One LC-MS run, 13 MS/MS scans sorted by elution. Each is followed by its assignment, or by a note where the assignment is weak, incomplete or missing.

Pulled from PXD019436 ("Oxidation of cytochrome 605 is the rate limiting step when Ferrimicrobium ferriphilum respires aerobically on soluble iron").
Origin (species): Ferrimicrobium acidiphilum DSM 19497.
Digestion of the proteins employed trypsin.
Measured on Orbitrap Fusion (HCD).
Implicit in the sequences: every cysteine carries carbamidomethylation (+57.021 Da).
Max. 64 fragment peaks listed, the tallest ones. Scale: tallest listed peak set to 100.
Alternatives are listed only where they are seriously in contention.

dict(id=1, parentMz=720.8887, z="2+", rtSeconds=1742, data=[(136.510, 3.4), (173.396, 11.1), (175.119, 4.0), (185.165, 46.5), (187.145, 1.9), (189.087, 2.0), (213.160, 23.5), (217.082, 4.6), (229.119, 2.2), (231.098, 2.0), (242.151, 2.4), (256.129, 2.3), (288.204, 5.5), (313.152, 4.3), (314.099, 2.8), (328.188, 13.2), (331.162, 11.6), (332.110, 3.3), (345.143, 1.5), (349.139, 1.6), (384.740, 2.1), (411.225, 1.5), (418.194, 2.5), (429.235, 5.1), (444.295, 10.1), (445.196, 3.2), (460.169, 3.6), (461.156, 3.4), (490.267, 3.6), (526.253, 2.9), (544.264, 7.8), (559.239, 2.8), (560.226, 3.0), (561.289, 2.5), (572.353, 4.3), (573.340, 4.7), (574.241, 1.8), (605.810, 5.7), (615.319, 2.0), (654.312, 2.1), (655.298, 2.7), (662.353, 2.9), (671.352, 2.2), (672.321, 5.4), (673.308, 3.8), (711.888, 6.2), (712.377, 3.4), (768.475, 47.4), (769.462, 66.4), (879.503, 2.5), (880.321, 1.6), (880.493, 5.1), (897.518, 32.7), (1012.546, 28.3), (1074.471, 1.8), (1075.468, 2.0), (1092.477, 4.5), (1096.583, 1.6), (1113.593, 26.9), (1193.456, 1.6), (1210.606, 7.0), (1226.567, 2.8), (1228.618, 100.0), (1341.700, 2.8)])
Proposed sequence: VIDTDQPVQ(+0.98)GVIR
Estimated confidence: 75%
Alternatives: VIDTDQ(+0.98)PVQGVIR, 20%
These differ only in where the modification sits.
Assignments (best match):
y1: 175.119
a2: 185.165
int DT-CO: 189.087
b2: 213.160
int DT: 217.082
int ID: 229.119
y2: 288.204
int DTD-H2O: 314.099
b3: 328.188
int DTD: 332.110
int TDQ: 345.143
b4-H2O: 411.225
b4: 429.235
y4: 444.295
int IDTD: 445.196
int DTDQ: 460.169
b5-H2O: 526.253
b5: 544.264
y5: 573.340
y11-H2O(2+): 605.810
b6-H2O: 654.312
b6-NH3: 655.298
y12-H2O(2+): 662.353
y12(2+): 671.352
b6: 672.321
p-H2O(2+): 711.888
p-NH3(2+): 712.377
y7: 769.462
y8-NH3: 880.493
y8: 897.518
y9: 1012.546
y10: 1113.593
y11-H2O: 1210.606
y11: 1228.618
y12: 1341.700

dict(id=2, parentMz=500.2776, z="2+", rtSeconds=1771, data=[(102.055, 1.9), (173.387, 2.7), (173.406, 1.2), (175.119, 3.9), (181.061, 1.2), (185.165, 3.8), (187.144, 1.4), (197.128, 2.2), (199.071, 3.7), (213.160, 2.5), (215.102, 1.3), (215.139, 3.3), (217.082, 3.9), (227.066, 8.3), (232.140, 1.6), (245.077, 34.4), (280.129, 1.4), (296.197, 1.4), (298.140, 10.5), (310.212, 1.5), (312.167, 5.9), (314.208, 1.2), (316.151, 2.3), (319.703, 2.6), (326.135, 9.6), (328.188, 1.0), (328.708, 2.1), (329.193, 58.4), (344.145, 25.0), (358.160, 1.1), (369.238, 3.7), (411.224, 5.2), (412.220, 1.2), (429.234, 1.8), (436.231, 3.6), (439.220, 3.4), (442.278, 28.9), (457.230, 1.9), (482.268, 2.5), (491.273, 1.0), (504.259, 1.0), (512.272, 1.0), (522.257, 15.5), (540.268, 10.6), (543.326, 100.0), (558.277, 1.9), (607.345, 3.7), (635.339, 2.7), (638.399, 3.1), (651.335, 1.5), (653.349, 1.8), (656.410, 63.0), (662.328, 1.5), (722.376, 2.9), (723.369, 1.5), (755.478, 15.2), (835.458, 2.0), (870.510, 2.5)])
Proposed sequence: EDVLTIPGR
Estimated confidence: 99%
Alternatives: none
Chemical formula: C43H74N12O15
Calculated mass: 998.5397 Da
Error: +1.0 ppm
Specificity: one end was not made by the enzyme
Assignments:
a1: 102.055
y1: 175.119
int VL-CO: 185.165
int LT-CO: 187.144
int LT-H2O: 197.128
int VL: 213.160
int DV: 215.102
int LT: 215.139
a2: 217.082
b2-H2O: 227.066
y2: 232.140
b2: 245.077
int VLT-H2O: 296.197
y3-NH3: 312.167
int VLT: 314.208
a3: 316.151
y6-H2O(2+): 319.703
b3-H2O: 326.135
int DVL: 328.188
y6(2+): 328.708
y3: 329.193
b3: 344.145
y7-H2O(2+): 369.238
a4: 429.234
b4-H2O: 439.220
y4: 442.278
b4: 457.230
p-H2O(2+): 491.273
b5-H2O: 540.268
y5: 543.326
b5: 558.277
y6-H2O: 638.399
b6-H2O: 653.349
y6: 656.410
y7: 755.478
y8: 870.510

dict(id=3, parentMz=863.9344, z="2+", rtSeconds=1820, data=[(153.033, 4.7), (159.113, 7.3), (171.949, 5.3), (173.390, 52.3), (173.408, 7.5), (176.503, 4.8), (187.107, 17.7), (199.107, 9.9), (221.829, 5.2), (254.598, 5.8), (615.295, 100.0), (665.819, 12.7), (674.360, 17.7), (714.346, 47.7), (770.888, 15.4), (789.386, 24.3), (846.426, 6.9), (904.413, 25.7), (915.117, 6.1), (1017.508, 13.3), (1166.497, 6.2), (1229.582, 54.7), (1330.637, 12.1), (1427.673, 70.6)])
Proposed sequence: SVIPTPDIDN(+0.98)GQVQSR
Estimated confidence: 98%
Alternatives: none
Chemical formula: C72H119N21O28
Calculated mass: 1725.8533 Da
Error: +0.5 ppm
Assignments:
a2: 159.113
b2: 187.107
int PT: 199.107
y11(2+): 615.295
y12(2+): 665.819
y6: 674.360
y13(2+): 714.346
y14(2+): 770.888
y7: 789.386
y8: 904.413
y9: 1017.508
y11: 1229.582
y12: 1330.637
y13: 1427.673

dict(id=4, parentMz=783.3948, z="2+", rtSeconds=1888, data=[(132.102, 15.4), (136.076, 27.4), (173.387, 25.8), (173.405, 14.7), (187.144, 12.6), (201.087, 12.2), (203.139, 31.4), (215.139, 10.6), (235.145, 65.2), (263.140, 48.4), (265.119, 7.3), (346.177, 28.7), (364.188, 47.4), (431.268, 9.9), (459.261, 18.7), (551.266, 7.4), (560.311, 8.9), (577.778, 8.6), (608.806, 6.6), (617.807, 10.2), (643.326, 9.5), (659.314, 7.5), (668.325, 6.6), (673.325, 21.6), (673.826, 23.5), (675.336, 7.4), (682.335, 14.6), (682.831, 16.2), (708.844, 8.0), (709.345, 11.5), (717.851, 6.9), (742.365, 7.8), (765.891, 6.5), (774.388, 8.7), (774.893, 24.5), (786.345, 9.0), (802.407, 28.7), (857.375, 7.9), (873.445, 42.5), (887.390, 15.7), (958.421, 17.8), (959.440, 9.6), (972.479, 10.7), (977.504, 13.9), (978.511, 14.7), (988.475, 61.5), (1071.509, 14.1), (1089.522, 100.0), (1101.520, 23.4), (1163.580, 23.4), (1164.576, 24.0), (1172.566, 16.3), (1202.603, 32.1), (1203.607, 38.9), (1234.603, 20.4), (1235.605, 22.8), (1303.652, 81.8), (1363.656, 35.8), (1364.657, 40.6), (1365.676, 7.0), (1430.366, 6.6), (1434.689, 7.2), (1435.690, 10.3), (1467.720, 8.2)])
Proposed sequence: VYTLTDAGRGEAEAL
Estimated confidence: 99%
Alternatives: none
Chemical formula: C67H108N18O25
Calculated mass: 1564.7733 Da
Error: +1.1 ppm
Specificity: one end was not made by the enzyme
Assignments:
y1: 132.102
imm(Y): 136.076
int TL-CO: 187.144
int EA: 201.087
y2: 203.139
int TL: 215.139
a2: 235.145
b2: 263.140
int YT: 265.119
b3-H2O: 346.177
b3: 364.188
b4-H2O: 459.261
b5-H2O: 560.311
b12-H2O(2+): 608.806
b12(2+): 617.807
y13-H2O(2+): 643.326
b13-H2O(2+): 673.325
b13-H2O(2+) iso1: 673.826
b6-H2O: 675.336
b13(2+): 682.335
b13(2+) iso1: 682.831
b14-H2O(2+): 708.844
b14-H2O(2+) iso1: 709.345
b14(2+): 717.851
p-H2O(2+): 774.388
y8: 802.407
y9: 873.445
b9: 977.504
b9 iso1: 978.511
y10: 988.475
y11-H2O: 1071.509
y11: 1089.522
b11: 1163.580
b11 iso1: 1164.576
y12: 1202.603
y12 iso1: 1203.607
b12: 1234.603
b12 iso1: 1235.605
y13: 1303.652
b13: 1363.656
b13 iso1: 1364.657
b14: 1434.689
b14 iso1: 1435.690

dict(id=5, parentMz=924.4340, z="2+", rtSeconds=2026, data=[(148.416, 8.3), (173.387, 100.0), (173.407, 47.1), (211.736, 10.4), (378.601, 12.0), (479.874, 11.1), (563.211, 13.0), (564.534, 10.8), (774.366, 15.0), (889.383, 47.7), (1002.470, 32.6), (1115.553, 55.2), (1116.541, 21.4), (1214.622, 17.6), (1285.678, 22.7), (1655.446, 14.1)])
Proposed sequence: FDDNAAVLIN(+0.98)DQMQPR
Estimated confidence: 80%
Alternatives: FDDNAAVLINDQ(+0.98)MQPR, 5%
These differ only in where the modification sits.
Assignments (best match):
b5: 563.211
y7: 889.383
y8: 1002.470
y9: 1115.553
y10: 1214.622

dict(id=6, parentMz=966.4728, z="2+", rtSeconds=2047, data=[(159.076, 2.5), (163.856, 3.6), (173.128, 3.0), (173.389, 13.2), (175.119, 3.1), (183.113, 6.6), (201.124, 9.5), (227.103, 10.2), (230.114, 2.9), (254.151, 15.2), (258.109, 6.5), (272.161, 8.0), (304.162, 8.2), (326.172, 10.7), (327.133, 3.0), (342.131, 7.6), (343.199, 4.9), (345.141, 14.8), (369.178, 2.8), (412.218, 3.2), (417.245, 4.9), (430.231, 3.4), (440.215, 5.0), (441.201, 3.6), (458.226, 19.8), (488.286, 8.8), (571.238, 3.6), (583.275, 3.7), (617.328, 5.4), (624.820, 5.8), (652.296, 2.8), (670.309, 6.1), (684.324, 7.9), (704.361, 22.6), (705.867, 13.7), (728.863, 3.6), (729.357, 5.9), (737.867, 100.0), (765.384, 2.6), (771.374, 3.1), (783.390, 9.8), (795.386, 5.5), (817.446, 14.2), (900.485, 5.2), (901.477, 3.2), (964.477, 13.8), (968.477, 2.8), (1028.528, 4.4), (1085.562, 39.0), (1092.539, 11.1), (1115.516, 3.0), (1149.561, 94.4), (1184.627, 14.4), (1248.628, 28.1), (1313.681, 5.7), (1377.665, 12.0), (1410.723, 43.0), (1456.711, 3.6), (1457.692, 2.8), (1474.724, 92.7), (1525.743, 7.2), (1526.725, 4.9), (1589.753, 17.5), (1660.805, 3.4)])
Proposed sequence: ISAADPEVGQM(+15.99)ISEAIER
Estimated confidence: 99%
Alternatives: none
Chemical formula: C80H134N22O31S
Calculated mass: 1930.9306 Da
Error: +0.2 ppm
Specificity: one end was not made by the enzyme
Assignments:
int SA: 159.076
a2: 173.128
y1: 175.119
b2-H2O: 183.113
b2: 201.124
int PE: 227.103
int SAA: 230.114
b3-H2O: 254.151
int AAD: 258.109
b3: 272.161
y2: 304.162
int PEV: 326.172
int DPE: 342.131
b4: 343.199
int SAAD: 345.141
y3: 417.245
a5: 430.231
b5-H2O: 440.215
int DPEV: 441.201
b5: 458.226
y4: 488.286
y5: 617.328
y11(2+): 624.820
b7: 684.324
y6: 704.361
y13-CH4SO(2+): 705.867
y13-H2O(2+): 728.863
y13-NH3(2+): 729.357
y13(2+): 737.867
b8-H2O: 765.384
b8: 783.390
y14(2+): 795.386
y7: 817.446
y8-CH4SO: 900.485
y8: 964.477
b10: 968.477
y10-CH4SO: 1085.562
y9: 1092.539
b11: 1115.516
y10: 1149.561
y11-CH4SO: 1184.627
y11: 1248.628
y12-CH4SO: 1313.681
y12: 1377.665
y13-CH4SO: 1410.723
y13-H2O: 1456.711
y13-NH3: 1457.692
y13: 1474.724
y14: 1589.753
y15: 1660.805

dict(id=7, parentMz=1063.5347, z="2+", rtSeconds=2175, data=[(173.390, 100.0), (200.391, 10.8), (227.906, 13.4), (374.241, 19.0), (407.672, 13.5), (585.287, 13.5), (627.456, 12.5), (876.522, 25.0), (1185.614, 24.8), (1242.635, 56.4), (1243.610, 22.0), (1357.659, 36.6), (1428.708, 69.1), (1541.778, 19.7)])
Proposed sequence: VEAGDLLADGPATQN(+0.98)GELGLGK
Estimated confidence: 70%
Alternatives: VEAGDLLADGPATQ(+0.98)NGELGLGK, 20%
These differ only in where the modification sits.
Assignments (best match):
y4: 374.241
b6: 585.287
y12: 1185.614
y13: 1242.635
y14: 1357.659
y15: 1428.708
y16: 1541.778

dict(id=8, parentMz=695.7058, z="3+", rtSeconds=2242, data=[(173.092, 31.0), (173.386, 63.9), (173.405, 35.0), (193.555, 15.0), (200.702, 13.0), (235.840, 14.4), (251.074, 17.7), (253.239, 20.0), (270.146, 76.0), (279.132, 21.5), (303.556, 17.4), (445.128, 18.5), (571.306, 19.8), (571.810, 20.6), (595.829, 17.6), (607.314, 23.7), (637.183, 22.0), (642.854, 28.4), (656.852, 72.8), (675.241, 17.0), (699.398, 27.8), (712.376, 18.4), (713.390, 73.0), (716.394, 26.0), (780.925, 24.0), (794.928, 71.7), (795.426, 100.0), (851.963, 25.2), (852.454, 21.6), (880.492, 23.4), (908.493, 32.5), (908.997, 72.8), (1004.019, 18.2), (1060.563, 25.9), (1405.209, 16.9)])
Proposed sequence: WLVQALHGHGNVIYLGGPPG
Estimated confidence: 90%
Alternatives: none
Chemical formula: C98H145N27O24
Calculated mass: 2084.0956 Da
Error: -0.0 ppm
Specificity: one end was not made by the enzyme
Assignments:
y2: 173.092
y3: 270.146
b11(2+): 607.314
b12(2+): 656.852
b13(2+): 713.390
b14(2+): 794.928
b14(2+) iso1: 795.426
b17(2+): 908.493

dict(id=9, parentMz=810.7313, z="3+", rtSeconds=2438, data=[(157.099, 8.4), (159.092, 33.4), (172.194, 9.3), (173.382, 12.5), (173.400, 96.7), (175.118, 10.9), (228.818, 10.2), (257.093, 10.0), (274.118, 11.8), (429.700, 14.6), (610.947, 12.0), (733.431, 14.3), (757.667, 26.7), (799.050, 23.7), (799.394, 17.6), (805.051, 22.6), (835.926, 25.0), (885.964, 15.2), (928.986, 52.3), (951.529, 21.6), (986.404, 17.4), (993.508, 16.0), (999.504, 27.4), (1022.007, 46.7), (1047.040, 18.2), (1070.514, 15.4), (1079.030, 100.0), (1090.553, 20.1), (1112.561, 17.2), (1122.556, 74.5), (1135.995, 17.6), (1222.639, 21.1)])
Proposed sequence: WSNGESVTSRDVIFW(+31.99)M(+15.99)NLLK
Estimated confidence: 35%
Alternatives: none
Assignments:
imm(W): 159.092
b2: 274.118
p-NH3(3+): 805.051
y13(2+): 835.926
y15(2+): 928.986
y16(2+): 993.508
y7: 999.504
y17(2+): 1022.007
y18-CH4SO(2+): 1047.040
y18-NH3(2+): 1070.514
y18(2+): 1079.030
y19-CH4SO(2+): 1090.553
y8: 1112.561
y19(2+): 1122.556

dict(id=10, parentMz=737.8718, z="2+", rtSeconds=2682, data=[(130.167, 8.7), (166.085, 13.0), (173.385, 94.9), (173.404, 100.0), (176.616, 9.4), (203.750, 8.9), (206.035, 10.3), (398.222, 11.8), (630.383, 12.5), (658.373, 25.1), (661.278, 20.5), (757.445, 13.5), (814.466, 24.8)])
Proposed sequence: LFHLFVGPPADDF
Estimated confidence: 90%
Alternatives: none
Chemical formula: C73H99N15O18
Calculated mass: 1473.7293 Da
Error: -0.1 ppm
Specificity: one end was not made by the enzyme
Assignments:
y1: 166.085
b3: 398.222
a5: 630.383
b5: 658.373
y6: 661.278
b6: 757.445
b7: 814.466

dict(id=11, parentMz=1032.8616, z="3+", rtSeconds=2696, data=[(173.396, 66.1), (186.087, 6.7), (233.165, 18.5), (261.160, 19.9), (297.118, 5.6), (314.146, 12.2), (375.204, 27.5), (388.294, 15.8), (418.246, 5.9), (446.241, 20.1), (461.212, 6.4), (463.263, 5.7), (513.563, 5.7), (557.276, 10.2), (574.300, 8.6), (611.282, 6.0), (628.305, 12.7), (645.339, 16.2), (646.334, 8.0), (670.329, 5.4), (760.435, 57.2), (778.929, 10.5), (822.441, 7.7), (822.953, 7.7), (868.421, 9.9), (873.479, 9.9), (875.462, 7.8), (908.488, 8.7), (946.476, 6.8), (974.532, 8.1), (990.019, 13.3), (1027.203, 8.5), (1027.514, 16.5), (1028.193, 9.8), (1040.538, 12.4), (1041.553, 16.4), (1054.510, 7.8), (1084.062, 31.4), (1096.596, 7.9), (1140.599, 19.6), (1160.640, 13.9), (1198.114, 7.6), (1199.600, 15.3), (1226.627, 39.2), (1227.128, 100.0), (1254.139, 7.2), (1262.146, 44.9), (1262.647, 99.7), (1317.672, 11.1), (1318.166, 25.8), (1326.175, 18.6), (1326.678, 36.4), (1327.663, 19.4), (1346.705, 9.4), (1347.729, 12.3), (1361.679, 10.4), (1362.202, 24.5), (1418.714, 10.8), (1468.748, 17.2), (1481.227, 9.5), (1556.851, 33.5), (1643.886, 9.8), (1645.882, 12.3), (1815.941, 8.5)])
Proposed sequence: FLNAQAGDLSTYATSPIWSVVDGPW(+31.99)KLK
Estimated confidence: 85%
Alternatives: none
Chemical formula: C143H214N34O43
Calculated mass: 3095.5604 Da
Error: +0.8 ppm
Assignments:
int NA: 186.087
a2: 233.165
b2: 261.160
int NAQ: 314.146
b3: 375.204
y3: 388.294
a4: 418.246
b4: 446.241
b5-NH3: 557.276
b5: 574.300
b6-NH3: 628.305
b6: 645.339
y6: 760.435
y13(2+): 778.929
y14(2+): 822.441
y7: 875.462
y16(2+): 908.488
y8: 974.532
y17(2+): 990.019
y18(2+): 1040.538
y19(2+): 1084.062
y20(2+): 1140.599
y10: 1160.640
y21(2+): 1198.114
y22(2+): 1226.627
y22(2+) iso1: 1227.128
y23(2+): 1262.146
y23(2+) iso1: 1262.647
y24-NH3(2+): 1317.672
y24-NH3(2+) iso1: 1318.166
y24(2+): 1326.175
y24(2+) iso1: 1326.678
y11: 1346.705
y25(2+): 1361.679
y26(2+): 1418.714
y13: 1556.851
y14: 1643.886

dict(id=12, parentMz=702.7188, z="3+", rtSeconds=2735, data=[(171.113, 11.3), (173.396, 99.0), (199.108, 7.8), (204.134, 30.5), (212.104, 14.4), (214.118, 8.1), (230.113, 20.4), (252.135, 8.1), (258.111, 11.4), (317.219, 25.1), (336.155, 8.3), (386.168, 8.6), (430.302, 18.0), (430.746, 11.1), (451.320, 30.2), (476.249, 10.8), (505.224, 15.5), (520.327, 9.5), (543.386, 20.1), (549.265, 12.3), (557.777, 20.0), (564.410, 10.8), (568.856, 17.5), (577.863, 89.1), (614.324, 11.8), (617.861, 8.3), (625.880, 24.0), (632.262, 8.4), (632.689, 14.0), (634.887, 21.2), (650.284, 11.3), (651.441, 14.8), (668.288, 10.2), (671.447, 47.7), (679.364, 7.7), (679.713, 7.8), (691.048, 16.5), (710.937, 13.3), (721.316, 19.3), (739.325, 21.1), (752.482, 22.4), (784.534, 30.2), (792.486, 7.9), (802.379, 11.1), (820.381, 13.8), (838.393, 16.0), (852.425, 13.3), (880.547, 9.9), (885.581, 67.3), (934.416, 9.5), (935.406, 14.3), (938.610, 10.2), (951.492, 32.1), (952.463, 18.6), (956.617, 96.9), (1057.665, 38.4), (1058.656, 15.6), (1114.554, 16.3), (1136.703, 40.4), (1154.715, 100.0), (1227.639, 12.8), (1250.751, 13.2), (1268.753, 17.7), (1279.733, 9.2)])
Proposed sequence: SSTQTYAVNPTATLQLLLGK
Estimated confidence: 99%
Alternatives: none
Chemical formula: C93H156N24O31
Calculated mass: 2105.1368 Da
Error: -1.1 ppm
Specificity: one end was not made by the enzyme
Assignments:
int AV: 171.113
int PT: 199.108
y2: 204.134
int NP: 212.104
int VN: 214.118
int TQ: 230.113
b3-H2O: 258.111
y3: 317.219
int TYA: 336.155
b4-H2O: 386.168
y4: 430.302
b5: 505.224
y10-H2O(2+): 520.327
y5: 543.386
y11-H2O(2+): 568.856
y11(2+): 577.863
y12-H2O(2+): 625.880
y12(2+): 634.887
b6-H2O: 650.284
b6: 668.288
y6: 671.447
y14-H2O(2+): 710.937
b7-H2O: 721.316
b7: 739.325
y7: 784.534
b8-H2O: 820.381
b8: 838.393
y8: 885.581
b9-H2O: 934.416
b9-NH3: 935.406
y9-H2O: 938.610
y9: 956.617
y10: 1057.665
y11-H2O: 1136.703
y11: 1154.715
y12-H2O: 1250.751
y12: 1268.753

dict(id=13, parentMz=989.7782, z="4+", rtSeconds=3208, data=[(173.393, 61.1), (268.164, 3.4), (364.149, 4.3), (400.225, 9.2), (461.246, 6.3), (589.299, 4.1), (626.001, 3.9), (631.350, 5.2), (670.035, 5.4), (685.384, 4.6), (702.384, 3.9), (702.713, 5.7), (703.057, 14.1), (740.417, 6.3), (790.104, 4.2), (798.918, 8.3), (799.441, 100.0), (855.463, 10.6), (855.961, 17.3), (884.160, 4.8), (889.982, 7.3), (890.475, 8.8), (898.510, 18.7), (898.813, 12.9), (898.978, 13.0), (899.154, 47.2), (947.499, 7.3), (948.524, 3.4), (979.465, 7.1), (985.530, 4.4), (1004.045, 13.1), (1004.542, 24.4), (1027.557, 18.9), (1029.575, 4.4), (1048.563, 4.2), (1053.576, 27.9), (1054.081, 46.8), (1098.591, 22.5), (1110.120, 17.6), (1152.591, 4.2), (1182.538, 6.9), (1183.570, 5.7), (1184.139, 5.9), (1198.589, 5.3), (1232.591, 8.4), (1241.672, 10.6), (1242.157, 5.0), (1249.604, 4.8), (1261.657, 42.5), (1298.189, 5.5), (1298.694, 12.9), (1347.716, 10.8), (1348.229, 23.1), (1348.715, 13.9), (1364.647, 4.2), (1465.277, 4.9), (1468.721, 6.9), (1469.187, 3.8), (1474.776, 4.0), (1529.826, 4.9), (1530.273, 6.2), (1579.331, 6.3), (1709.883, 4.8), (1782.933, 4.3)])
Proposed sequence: KVEEILATFHEALDISPLVLFDNVYAEVPAGLASQR with an M+1 precursor
Estimated confidence: 90%
Alternatives: none
Chemical formula: C181H284N44O55
Calculated mass: 3954.0779 Da
Assignments:
int VPA: 268.164
int YAE: 364.149
y8(2+): 400.225
y4: 461.246
y6: 631.350
y7: 702.384
b19(3+): 702.713
b20(3+): 740.417
b14(2+): 798.918
y8: 799.441
b15(2+): 855.463
b15(2+) iso1: 855.961
b16-H2O(2+): 889.982
b16-NH3(2+): 890.475
y9: 898.510
b24(3+): 898.813
b16(2+): 898.978
b24(3+) iso1: 899.154
b17(2+): 947.499
b18(2+): 1004.045
b18(2+) iso1: 1004.542
y10: 1027.557
b19(2+): 1053.576
b19(2+) iso1: 1054.081
y11: 1098.591
b20(2+): 1110.120
y12: 1261.657
b23(2+): 1298.189
b23(2+) iso1: 1298.694
b24(2+): 1347.716
y14: 1474.776
b15: 1709.883